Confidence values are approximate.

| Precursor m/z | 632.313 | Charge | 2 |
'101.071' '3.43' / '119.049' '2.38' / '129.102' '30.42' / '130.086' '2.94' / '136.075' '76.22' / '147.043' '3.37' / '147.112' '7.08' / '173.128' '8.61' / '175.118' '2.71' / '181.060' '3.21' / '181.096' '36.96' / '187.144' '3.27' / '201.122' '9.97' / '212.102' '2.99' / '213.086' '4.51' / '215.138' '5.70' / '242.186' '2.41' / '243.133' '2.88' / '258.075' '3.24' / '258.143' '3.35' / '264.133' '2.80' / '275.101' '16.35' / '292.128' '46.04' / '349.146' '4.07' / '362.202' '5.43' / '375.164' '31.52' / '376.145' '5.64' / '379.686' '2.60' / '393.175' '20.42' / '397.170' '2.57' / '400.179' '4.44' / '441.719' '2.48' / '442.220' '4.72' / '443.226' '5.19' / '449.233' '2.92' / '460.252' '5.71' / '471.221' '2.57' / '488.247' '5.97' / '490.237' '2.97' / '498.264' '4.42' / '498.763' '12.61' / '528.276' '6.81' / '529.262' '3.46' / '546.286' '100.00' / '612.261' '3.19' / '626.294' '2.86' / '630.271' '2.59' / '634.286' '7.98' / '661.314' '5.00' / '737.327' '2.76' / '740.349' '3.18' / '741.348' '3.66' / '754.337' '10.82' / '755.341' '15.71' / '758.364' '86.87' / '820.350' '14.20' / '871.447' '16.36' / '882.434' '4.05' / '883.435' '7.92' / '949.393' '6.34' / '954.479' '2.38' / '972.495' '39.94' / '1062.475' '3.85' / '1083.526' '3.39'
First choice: YQTLPDPSSQK 99%
PTMs: none | Molecular formula: C55H86N14O20 | Monoisotopic mass: 1262.6143 Da | Share of listed intensity explained: 73% | Backbone bonds with an ion: 8 of 10 | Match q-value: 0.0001 | Order not fixed by the main ion series: Y1-Q2, S9-Q10
Annotation: [(546.286, "y5"), (758.364, "y7"), (136.075, "imm(Y)"), (292.128, "b2"), (972.495, "y9"), (375.164, "b3-H2O"), (129.102, "y1-H2O"), (393.175, "b3"), (871.447, "y8"), (275.101, "b2-NH3"), (147.112, "y1"), (528.276, "y5-H2O"), (488.247, "b4-H2O"), (215.138, "TL internal"), (376.145, "b3-NH3"), (362.202, "y3"), (661.314, "y6"), (213.086, "PD internal"), (400.179, "PSSQ internal"), (529.262, "y5-NH3"), (101.071, "imm(Q)"), (1083.526, "y10-NH3"), (258.143, "y2-NH3"), (187.144, "TL-CO internal"), (612.261, "PDPSSQ internal"), (740.349, "y7-H2O"), (130.086, "y1-NH3"), (449.233, "y4"), (264.133, "a2"), (379.686, "y7++"), (397.170, "PDPS internal"), (954.479, "y9-H2O")]

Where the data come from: The material is from Vibrio cholerae O1 biovar El Tor str. N16961. Recorded for this sample: material: cell lysate immunoprecipitate; genotype: wild type with SPA-tagged vcdP over-expression plasmid; treatment: anti-FLAG pull-down; medium: LB; time: mid-log phase. Cleaved with trypsin. Mass spectrometer Q Exactive Plus, fragmentation HCD.